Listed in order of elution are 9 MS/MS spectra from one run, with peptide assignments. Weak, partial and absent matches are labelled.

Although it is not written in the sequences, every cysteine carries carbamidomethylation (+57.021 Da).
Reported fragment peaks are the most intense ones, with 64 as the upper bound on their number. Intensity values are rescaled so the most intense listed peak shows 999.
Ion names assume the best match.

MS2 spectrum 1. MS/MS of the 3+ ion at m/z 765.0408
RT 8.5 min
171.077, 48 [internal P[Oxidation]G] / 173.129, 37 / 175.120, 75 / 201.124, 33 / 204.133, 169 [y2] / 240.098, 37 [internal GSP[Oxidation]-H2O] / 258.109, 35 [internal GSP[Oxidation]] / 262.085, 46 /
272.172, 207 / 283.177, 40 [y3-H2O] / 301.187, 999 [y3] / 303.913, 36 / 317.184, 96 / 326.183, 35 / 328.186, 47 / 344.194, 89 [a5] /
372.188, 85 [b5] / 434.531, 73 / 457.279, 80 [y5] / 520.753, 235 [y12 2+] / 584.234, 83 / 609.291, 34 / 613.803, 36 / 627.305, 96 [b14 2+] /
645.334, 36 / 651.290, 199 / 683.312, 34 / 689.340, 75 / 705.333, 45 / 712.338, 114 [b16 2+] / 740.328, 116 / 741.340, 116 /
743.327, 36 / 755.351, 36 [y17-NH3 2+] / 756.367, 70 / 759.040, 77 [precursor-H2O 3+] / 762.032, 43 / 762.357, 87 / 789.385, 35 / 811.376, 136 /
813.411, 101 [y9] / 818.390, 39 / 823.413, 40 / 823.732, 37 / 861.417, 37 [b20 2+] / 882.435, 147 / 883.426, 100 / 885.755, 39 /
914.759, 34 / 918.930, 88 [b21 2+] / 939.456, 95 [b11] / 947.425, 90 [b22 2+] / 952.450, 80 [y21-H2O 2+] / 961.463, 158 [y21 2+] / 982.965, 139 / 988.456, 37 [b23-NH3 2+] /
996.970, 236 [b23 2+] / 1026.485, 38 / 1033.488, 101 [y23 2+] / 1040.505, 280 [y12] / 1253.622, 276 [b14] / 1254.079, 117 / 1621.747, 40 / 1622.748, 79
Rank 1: GGLGSP[Oxidation]GPKGDKGEP[Oxidation]GGP[Oxidation]GADGVPGK
Conf.: very low, 35%
Close rivals: none found

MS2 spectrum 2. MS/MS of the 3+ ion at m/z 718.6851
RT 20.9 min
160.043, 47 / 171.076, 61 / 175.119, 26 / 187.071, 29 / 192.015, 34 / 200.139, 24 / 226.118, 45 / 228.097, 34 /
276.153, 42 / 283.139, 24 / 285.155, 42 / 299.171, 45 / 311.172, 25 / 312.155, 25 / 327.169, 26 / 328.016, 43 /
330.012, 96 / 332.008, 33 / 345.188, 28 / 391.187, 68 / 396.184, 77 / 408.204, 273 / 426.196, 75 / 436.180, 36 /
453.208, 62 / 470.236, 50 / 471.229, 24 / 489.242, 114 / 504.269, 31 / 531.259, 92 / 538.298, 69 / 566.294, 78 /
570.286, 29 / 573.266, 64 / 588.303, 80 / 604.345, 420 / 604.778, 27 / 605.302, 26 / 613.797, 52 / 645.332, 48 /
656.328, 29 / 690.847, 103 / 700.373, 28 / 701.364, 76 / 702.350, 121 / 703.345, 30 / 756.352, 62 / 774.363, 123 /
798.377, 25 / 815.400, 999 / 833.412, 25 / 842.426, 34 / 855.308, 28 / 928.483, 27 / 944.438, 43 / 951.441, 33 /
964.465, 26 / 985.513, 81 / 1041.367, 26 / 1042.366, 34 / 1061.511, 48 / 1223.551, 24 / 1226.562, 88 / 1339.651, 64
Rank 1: unidentified

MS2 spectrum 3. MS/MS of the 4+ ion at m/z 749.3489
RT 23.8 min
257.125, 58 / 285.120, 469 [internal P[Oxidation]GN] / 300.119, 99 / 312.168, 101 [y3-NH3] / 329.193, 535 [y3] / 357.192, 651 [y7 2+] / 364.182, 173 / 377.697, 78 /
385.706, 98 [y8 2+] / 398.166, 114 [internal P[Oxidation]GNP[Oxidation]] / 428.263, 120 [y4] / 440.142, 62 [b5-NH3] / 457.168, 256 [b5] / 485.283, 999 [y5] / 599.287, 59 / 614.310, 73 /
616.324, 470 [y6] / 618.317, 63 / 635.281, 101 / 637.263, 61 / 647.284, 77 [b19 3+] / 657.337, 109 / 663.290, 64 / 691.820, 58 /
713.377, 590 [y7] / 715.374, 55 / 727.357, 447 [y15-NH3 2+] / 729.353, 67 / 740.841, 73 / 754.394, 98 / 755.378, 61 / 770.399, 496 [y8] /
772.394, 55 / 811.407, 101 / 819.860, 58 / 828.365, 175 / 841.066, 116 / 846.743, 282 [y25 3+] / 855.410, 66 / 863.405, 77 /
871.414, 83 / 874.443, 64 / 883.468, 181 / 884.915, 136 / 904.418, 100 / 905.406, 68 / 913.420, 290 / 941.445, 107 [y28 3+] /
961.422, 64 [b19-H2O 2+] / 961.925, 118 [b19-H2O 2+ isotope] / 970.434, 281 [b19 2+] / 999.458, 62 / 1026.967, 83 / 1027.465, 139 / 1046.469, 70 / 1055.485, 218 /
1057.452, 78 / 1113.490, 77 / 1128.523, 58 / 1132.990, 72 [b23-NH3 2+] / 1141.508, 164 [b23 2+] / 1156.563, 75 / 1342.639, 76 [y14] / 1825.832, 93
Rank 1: GDP[Oxidation]GNP[Oxidation]GQDSQERGPKGETGDLGPMGVPGR
Conf.: very low, 35%
Close rivals: GDP[Oxidation]GNPGQDSQERGP[Oxidation]KGETGDLGPMGVPGR [very low, 5%]

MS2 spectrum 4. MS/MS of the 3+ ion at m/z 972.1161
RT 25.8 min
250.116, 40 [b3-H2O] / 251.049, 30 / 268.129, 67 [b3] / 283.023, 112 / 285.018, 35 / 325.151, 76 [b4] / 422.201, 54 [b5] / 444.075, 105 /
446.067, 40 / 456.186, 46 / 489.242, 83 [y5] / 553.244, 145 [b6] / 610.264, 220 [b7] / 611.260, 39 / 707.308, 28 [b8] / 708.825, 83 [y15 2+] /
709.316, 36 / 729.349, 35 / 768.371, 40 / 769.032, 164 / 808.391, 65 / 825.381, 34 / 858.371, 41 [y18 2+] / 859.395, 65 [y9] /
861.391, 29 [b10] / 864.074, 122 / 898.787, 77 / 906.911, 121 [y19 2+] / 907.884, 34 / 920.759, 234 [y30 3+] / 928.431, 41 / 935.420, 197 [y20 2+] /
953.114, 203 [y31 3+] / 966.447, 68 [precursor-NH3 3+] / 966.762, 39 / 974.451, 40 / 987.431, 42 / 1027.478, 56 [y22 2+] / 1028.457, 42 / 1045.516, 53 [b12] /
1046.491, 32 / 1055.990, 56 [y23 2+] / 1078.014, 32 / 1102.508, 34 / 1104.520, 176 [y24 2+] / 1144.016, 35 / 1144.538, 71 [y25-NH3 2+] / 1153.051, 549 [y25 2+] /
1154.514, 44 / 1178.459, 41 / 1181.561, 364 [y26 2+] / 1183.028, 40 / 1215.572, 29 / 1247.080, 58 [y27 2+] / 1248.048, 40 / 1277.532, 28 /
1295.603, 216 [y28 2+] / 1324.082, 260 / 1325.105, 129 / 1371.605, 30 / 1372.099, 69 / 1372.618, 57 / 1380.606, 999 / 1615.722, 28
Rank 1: GPP[Oxidation]GPMGPPGLAGPP[Oxidation]GESGREGAP[Oxidation]GAEGSP[Oxidation]GR
Conf.: medium, 65%
Close rivals: GP[Oxidation]PGPMGPPGLAGPP[Oxidation]GESGREGAP[Oxidation]GAEGSP[Oxidation]GR [very low, 10%]

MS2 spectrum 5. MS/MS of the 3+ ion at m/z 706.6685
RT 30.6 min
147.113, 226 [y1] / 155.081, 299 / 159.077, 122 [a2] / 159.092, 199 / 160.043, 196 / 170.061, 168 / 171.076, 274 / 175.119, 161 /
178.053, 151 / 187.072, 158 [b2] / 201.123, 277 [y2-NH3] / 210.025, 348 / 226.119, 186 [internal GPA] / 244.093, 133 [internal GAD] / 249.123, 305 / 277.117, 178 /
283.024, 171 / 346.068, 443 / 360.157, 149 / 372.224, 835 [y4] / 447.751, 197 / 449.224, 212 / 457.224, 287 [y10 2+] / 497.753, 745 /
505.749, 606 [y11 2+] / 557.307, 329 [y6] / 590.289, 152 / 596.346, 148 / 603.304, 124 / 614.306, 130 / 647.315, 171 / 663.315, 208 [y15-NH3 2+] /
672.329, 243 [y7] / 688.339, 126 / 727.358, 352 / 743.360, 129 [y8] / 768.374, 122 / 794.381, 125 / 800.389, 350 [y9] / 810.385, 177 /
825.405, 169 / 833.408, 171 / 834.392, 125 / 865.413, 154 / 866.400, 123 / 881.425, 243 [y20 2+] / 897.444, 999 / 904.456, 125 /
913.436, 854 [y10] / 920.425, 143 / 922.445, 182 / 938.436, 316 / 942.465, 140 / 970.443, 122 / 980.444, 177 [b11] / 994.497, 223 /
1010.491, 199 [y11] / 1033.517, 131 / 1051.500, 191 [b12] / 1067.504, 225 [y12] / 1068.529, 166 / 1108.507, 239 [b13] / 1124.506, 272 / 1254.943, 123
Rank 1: GEP[Oxidation]GPPGPAGFAGPP[Oxidation]GADGQPGAK
Conf.: very low, 20%
Close rivals: GEPGPP[Oxidation]GPAGFAGPP[Oxidation]GADGQPGAK [very low, 10%]

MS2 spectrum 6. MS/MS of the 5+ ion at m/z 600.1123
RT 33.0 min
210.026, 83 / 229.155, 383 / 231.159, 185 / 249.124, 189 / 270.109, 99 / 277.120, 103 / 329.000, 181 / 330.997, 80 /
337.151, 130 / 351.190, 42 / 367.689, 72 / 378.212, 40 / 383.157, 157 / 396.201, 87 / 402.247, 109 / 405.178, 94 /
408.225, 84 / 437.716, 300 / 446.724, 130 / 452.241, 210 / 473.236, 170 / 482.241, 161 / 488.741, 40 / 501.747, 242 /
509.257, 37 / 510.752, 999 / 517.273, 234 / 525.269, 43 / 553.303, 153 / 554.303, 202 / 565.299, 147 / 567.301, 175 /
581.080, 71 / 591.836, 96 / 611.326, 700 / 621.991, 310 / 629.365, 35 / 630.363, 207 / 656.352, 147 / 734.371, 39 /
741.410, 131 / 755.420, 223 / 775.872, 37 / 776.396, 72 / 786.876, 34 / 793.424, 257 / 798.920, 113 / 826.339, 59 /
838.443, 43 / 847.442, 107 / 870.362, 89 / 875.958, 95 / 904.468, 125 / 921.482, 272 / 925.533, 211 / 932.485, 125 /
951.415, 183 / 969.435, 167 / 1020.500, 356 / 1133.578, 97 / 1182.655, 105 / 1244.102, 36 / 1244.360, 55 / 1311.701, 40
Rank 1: unknown

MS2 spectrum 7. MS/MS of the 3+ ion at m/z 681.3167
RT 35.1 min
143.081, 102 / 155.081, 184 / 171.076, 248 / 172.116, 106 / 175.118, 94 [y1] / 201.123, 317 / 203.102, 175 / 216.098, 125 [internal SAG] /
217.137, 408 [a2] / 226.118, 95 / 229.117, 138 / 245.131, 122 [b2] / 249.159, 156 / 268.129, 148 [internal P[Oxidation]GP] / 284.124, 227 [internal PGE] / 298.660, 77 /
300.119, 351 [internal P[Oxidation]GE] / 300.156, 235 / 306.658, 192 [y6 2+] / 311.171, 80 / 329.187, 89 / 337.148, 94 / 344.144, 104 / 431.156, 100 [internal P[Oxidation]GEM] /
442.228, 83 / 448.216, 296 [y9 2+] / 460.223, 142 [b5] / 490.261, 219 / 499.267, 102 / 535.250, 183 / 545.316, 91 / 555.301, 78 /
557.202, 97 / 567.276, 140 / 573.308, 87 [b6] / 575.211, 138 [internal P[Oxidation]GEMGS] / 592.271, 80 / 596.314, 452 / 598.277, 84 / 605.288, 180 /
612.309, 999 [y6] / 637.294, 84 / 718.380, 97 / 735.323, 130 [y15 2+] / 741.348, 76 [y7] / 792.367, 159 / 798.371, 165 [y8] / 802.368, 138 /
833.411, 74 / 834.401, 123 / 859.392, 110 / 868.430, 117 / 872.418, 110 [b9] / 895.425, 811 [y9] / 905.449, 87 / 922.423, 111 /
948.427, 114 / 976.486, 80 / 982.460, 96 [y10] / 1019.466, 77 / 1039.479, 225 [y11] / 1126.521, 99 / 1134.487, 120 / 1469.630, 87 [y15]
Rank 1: MISAGLP[Oxidation]GEMGSPGEP[Oxidation]GPP[Oxidation]GR
Conf.: low, 55%
Close rivals: MISAGLP[Oxidation]GEMGSPGEP[Oxidation]GP[Oxidation]PGR [very low, 15%]

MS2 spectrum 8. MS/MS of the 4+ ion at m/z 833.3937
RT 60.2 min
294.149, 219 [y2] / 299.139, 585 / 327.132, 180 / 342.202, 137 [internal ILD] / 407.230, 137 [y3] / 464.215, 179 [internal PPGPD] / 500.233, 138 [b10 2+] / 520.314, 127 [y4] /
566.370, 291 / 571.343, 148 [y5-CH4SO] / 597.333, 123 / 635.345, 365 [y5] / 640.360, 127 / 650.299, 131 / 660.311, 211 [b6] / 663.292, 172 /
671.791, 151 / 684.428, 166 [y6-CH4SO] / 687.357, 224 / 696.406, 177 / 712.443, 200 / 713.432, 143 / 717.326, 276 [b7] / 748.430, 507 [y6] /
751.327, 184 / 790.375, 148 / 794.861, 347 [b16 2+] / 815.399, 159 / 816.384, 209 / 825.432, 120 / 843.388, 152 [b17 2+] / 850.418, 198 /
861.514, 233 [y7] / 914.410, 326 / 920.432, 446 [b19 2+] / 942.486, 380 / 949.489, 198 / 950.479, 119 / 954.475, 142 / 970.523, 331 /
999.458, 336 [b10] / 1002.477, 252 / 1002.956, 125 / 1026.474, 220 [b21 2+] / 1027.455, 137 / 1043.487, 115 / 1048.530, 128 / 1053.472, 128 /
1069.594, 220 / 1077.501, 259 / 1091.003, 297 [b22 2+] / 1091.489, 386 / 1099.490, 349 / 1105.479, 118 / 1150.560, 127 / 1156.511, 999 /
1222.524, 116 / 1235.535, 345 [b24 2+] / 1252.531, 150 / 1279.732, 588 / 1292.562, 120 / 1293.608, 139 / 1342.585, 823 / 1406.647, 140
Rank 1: GYRGPEGPQGPP[Oxidation]GHQGPPGPDECEILDIIM[Oxidation]K
Conf.: very low, 35%
Close rivals: none found

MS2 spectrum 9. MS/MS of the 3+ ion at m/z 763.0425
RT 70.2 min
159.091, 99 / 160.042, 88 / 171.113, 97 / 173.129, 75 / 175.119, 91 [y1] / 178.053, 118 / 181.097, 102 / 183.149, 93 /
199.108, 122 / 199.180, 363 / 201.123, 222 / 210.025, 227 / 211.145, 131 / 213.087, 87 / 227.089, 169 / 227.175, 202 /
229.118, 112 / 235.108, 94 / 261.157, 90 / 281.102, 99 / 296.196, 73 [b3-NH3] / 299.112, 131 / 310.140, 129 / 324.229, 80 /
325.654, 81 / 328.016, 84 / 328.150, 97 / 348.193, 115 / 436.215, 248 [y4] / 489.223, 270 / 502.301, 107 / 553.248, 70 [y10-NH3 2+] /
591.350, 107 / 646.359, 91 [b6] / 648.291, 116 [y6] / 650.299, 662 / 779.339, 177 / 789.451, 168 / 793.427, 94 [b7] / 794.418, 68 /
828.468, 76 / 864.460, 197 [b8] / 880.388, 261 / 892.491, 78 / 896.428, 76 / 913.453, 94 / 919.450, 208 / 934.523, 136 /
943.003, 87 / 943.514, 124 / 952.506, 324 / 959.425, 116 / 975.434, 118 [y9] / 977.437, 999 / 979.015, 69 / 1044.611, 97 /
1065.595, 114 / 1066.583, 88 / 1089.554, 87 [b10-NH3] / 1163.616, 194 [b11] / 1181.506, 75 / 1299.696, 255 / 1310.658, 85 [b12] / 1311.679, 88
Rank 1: AKLDAFFALEGFPTEPN[Deamidated]SSSR picked at isotope +2
Conf.: low, 60%
Close rivals: none found

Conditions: Sample species: Homo sapiens. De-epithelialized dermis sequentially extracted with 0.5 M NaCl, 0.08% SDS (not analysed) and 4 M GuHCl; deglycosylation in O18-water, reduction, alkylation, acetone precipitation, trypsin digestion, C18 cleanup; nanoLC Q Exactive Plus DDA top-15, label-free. Sample details: material: dermis (de-epithelialized skin); extract: 0.5 M sodium chloride (loosely bound ECM fraction). Digestion: trypsin.